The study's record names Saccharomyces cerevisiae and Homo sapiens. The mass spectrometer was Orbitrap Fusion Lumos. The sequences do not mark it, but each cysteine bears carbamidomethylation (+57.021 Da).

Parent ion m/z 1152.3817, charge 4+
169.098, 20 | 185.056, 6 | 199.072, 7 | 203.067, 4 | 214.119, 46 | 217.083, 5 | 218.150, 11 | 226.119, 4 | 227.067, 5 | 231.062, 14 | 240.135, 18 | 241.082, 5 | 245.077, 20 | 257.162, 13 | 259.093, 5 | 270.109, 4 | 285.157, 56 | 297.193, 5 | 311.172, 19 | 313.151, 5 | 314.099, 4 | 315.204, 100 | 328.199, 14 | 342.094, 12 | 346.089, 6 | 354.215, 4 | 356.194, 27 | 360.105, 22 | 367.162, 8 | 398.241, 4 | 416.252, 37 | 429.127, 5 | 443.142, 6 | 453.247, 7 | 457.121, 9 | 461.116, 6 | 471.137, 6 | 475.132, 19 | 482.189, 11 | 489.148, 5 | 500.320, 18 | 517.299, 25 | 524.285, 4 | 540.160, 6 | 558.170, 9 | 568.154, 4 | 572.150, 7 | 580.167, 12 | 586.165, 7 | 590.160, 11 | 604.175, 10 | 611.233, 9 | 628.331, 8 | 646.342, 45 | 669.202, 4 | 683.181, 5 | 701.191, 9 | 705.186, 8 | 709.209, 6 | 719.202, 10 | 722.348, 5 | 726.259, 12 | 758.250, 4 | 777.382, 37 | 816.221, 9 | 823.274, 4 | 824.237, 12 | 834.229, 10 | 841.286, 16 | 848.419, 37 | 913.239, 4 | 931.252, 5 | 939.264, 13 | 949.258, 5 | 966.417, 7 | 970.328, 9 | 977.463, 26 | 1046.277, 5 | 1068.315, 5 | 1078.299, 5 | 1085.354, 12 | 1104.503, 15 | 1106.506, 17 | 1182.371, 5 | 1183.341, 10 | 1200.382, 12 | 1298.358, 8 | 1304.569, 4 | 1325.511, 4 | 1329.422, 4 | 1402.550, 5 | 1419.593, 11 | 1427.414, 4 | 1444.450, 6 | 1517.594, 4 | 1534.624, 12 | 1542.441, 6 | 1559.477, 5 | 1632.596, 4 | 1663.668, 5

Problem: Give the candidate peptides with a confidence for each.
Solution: AAAAAPAS(ph)EDEDDEDDEDDEDDDDDEEDDS(ph)EEEAMETTPAK 0.99

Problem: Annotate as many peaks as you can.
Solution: 218.150 (y2 +AK) | 315.204 (y3 +P) | 416.252 (y4 +T) | 517.299 (y5 +T) | 646.342 (y6 +E) | 777.382 (y7 +M) | 848.419 (y8 +A) | 977.463 (y9 +E) | 1106.506 (y10 +E) | 1402.550 (y12 +S(ph)E) | 1632.596 (y14 +DD) | 214.119 (b3 +AAA) | 285.157 (b4 +A) | 356.194 (b5 +A) | 453.247 (b6 +P) | 524.285 (b7 +A) | 297.193 (y3-H2O) | 398.241 (y4-H2O) | 628.331 (y6-H2O) | 1304.569 (y12-H3PO4) | 1419.593 (y13-H3PO4) | 1534.624 (y14-H3PO4) | 1663.668 (y15-H3PO4) | 722.348 (b9-H3PO4) | 966.417 (b11-H3PO4) | 1325.511 (b14-H3PO4) | 257.162 (a4) | 328.199 (a5) | 169.098 (int. AP) | 203.067 (int. DD-CO) | 217.083 (int. ED-CO) | 227.067 (int. ED-H2O) | 231.062 (int. DD) | 240.135 (int. AAP) | 241.082 (int. EE-H2O) | 245.077 (int. ED) | 259.093 (int. EE) | 311.172 (int. AAAP) | 342.094 (int. DED-H2O) | 346.089 (int. DDD) | 360.105 (int. DED) | 461.116 (int. DDDD) | 475.132 (int. DEDD) | 489.148 (int. EDED) | 580.167 (int. PAS(ph)ED) | 709.209 (int. PAS(ph)EDE)